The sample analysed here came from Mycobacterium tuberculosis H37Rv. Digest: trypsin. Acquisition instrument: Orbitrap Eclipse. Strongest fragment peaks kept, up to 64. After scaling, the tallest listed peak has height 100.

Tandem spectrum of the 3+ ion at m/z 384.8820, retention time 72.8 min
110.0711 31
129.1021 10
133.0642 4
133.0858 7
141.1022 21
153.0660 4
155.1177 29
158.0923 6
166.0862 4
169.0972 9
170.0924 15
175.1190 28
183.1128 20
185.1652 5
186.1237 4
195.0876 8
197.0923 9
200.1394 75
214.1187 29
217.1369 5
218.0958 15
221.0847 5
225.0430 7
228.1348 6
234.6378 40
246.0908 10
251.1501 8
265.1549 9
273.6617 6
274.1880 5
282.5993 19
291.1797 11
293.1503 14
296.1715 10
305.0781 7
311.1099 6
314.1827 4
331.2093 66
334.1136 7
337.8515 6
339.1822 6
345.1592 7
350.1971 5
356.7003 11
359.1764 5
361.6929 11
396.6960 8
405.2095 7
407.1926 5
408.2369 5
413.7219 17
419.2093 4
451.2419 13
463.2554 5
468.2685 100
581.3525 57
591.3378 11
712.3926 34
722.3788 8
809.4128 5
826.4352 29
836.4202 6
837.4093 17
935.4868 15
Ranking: {"NIVNMLHGVR": "99%"}
Mods: none; Formula: C49H85N17O13S; Monoisotopic mass: 1151.6233 Da; Order taken from the database: N1-I2
Identified fragments: [(468.2685, "y4"), (200.1394, "a2"), (331.2093, "y3"), (581.3525, "y5"), (234.6378, "y4^2+"), (712.3926, "y6"), (110.0711, "imm H"), (214.1187, "int. VN"), (826.4352, "y7"), (175.1190, "y1"), (413.7219, "y7^2+"), (218.0958, "int. NM-CO"), (451.2419, "y4-NH3"), (291.1797, "y5^2+"), (356.7003, "y6^2+"), (246.0908, "int. NM"), (251.1501, "int. LH"), (195.0876, "int. HG"), (345.1592, "int. VNM"), (405.2095, "y7-NH3^2+"), (158.0923, "y1-NH3"), (228.1348, "b2"), (809.4128, "y7-NH3"), (359.1764, "int. NML"), (274.1880, "y2"), (463.2554, "y8^2+"), (186.1237, "int. VN-CO"), (314.1827, "y3-NH3")]